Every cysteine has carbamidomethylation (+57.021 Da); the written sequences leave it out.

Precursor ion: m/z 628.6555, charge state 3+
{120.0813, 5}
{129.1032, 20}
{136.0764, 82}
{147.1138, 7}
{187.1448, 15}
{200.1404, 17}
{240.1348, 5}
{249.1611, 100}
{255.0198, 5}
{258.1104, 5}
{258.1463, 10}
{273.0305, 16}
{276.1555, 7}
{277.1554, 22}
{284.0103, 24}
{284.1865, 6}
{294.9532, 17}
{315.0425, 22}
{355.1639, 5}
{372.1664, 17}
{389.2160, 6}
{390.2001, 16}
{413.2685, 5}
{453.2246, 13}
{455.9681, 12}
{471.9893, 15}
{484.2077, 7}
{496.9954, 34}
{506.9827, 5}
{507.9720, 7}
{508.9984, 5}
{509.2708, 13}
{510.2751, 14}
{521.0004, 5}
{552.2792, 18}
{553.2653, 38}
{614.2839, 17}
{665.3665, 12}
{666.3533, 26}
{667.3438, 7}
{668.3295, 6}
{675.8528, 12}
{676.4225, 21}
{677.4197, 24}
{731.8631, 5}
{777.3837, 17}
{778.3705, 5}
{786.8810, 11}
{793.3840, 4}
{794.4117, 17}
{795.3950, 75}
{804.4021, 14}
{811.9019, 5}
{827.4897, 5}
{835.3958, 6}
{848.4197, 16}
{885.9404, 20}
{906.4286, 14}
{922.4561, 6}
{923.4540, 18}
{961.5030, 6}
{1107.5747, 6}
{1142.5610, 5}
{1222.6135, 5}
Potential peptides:
1. LYQEKDALQEIYNQ[Deamidated]K | 0.95
Modified residues: deamidation on Q14 | Monoisotopic mass: 1882.9313 Da | Share of listed intensity explained: 56% | Bond coverage: 13 of 14 | Species: Homo sapiens | Observed mass: 1882.945 Da
Peaks accounted for:
{120.0813, 5} = ?
{129.1032, 20} = y1-H2O
{136.0764, 82} = imm Y
{147.1138, 7} = y1
{187.1448, 15} = ?
{200.1404, 17} = ?
{240.1348, 5} = ?
{249.1611, 100} = a2
{255.0198, 5} = ?
{258.1104, 5} = int(QE)
{258.1463, 10} = y2-H2O
{273.0305, 16} = ?
{276.1555, 7} = y2
{277.1554, 22} = b2
{284.0103, 24} = ?
{284.1865, 6} = ?
{294.9532, 17} = ?
{315.0425, 22} = ?
{355.1639, 5} = ?
{372.1664, 17} = ?
{389.2160, 6} = ?
{390.2001, 16} = y3
{413.2685, 5} = ?
{453.2246, 13} = y7-H2O²⁺
{455.9681, 12} = ?
{471.9893, 15} = ?
{484.2077, 7} = ?
{496.9954, 34} = ?
{506.9827, 5} = ?
{507.9720, 7} = ?
{508.9984, 5} = ?
{509.2708, 13} = ?
{510.2751, 14} = ?
{521.0004, 5} = ?
{552.2792, 18} = ?
{553.2653, 38} = y4
{614.2839, 17} = ?
{665.3665, 12} = ?
{666.3533, 26} = y5
{667.3438, 7} = y11-NH3²⁺
{668.3295, 6} = ?
{675.8528, 12} = y11²⁺
{676.4225, 21} = ?
{677.4197, 24} = ?
{731.8631, 5} = y12-NH3²⁺
{777.3837, 17} = b6
{778.3705, 5} = y6-NH3
{786.8810, 11} = ?
{793.3840, 4} = ?
{794.4117, 17} = ?
{795.3950, 75} = y6
{804.4021, 14} = y13²⁺
{811.9019, 5} = ?
{827.4897, 5} = ?
{835.3958, 6} = ?
{848.4197, 16} = b7
{885.9404, 20} = y14²⁺
{906.4286, 14} = y7-NH3
{922.4561, 6} = ?
{923.4540, 18} = y7
{961.5030, 6} = b8
{1107.5747, 6} = y9
{1142.5610, 5} = ?
{1222.6135, 5} = y10

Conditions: Source organism: Homo sapiens. Peptides were generated by digestion with trypsin. Which fragmentation method? HCD.